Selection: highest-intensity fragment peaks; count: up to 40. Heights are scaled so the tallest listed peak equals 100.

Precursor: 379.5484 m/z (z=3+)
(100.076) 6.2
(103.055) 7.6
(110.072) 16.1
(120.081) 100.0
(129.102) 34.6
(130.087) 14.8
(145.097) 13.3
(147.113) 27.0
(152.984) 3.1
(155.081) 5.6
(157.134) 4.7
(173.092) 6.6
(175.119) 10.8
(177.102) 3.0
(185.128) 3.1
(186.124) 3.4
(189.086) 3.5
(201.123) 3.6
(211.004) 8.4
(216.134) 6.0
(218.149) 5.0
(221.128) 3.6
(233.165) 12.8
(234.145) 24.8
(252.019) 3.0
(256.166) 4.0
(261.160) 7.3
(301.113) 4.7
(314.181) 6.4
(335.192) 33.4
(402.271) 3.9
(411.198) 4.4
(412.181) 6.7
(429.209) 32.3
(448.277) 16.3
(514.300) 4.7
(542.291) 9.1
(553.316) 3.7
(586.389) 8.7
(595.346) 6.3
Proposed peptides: {"KGQDIFITSK": 0.99}
Monoisotopic mass: 1135.6237 Da | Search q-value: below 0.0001 | From protein: DNA topoisomerase 3 (topB, P96583) | Species: Bacillus subtilis | Measured neutral mass: 1135.623 Da | Stretches of unproven order: K1-G2
Peak identities: 120.081 imm(F) | 129.102 y1-H2O | 130.087 y1-NH3 | 147.113 y1 | 186.124 b2 | 189.086 internal TS | 216.134 y2-H2O | 233.165 internal IF-CO | 234.145 y2 | 261.160 internal IF | 301.113 internal GQD | 314.181 b3 | 335.192 y3 | 411.198 b4-H2O | 412.181 b4-NH3 | 429.209 b4 | 448.277 y4 | 514.300 a5 | 542.291 b5 | 595.346 y5

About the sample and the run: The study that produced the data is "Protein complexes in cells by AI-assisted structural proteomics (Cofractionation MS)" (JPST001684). Species: Bacillus subtilis subsp. subtilis str. 168. The sample: strain: 168. Digestion protease: trypsin. The instrument used was Q Exactive.